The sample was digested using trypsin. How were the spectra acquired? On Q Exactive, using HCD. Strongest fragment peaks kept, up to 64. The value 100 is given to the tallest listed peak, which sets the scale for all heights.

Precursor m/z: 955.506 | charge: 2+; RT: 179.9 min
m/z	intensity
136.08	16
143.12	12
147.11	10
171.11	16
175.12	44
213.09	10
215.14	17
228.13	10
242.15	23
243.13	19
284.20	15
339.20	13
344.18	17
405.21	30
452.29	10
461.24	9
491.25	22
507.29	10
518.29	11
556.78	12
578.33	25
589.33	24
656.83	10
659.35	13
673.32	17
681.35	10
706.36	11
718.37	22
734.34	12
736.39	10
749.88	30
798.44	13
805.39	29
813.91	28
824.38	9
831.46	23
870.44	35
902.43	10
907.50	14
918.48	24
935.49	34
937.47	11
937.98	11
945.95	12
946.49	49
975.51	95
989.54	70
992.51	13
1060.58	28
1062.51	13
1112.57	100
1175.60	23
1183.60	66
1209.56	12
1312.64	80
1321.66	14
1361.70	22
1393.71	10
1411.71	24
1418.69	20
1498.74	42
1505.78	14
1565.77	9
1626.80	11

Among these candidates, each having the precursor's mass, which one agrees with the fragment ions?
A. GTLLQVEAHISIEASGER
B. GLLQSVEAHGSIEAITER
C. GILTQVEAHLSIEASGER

B, GLLQSVEAHGSIEAITER. How many b and y ions does each candidate match? 1 for A, 26 for B and 6 for C.

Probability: 90%
What each peak is: {"y1": 175.12, "y3": 405.21, "y4": 518.29, "y5": 589.33, "y6": 718.37, "y7": 831.46, "y8": 918.48, "y9": 975.51, "y10": 1112.57, "y10++": 556.78, "y11": 1183.60, "y12": 1312.64, "y12++": 656.83, "y13": 1411.71, "y13++": 706.36, "y14": 1498.74, "y14++": 749.88, "y15": 1626.80, "y15++": 813.91, "y16++": 870.44, "b2": 171.11, "b3": 284.20, "b9": 935.49, "b10": 992.51, "b13": 1321.66, "b15": 1505.78, "y13-H2O": 1393.71, "y15-NH3++": 805.39, "b11-NH3": 1062.51, "b12-NH3": 1175.60, "a2": 143.12, "a9": 907.50, "precursor-H2O++": 946.49, "internal IT": 215.14, "internal LQ": 242.15, "internal IE": 243.13, "internal ITE": 344.18}